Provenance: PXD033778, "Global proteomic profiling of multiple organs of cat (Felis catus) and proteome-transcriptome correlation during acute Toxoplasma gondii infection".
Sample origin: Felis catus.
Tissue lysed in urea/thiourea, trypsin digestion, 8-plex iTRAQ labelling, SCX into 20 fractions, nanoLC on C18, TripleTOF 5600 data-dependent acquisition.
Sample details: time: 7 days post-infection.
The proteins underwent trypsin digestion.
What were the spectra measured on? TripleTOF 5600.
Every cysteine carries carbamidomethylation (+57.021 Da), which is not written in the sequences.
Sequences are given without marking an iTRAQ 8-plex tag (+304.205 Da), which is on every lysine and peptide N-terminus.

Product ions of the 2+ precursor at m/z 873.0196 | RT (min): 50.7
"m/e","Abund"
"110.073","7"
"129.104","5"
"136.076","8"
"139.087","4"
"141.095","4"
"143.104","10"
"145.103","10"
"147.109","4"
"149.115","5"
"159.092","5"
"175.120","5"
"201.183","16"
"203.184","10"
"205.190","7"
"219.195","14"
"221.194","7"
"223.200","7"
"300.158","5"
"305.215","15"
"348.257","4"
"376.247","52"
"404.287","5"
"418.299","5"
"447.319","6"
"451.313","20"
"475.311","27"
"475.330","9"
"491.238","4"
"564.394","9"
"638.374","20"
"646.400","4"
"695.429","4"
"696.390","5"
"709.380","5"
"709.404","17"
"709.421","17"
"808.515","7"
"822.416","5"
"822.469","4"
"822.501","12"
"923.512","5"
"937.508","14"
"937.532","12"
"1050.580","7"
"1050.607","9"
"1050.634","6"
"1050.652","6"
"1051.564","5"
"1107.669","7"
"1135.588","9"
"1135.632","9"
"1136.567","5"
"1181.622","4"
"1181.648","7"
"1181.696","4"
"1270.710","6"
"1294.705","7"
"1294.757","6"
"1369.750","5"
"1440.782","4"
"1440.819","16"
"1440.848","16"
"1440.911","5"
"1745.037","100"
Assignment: AVYAIDLMLK
Posterior probability: 99%
Modified residues: only the fixed ones; Calculated monoisotopic mass: 1744.0418 Da; Explained intensity: 50%; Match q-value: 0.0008; Source protein: Tubulin--tyrosine ligase-like protein 12 SET-like domain-containing protein (TTLL12, A0ABI7ZRJ5); Location: 580-589; Protein's organism: Felis catus; Stretches of unproven order: none
Fragment annotation:
1745.037  precursor
376.247  b1
475.311  b2
451.313  y1
638.374  b3
709.421  b4
937.532  b6
822.501  b5
564.394  y2
1050.607  b7
136.076  imm Y
1107.669  y7
1181.648  b8
808.515  y4
1270.710  y8
1294.757  b9
447.319  a2
695.429  y3
348.257  a1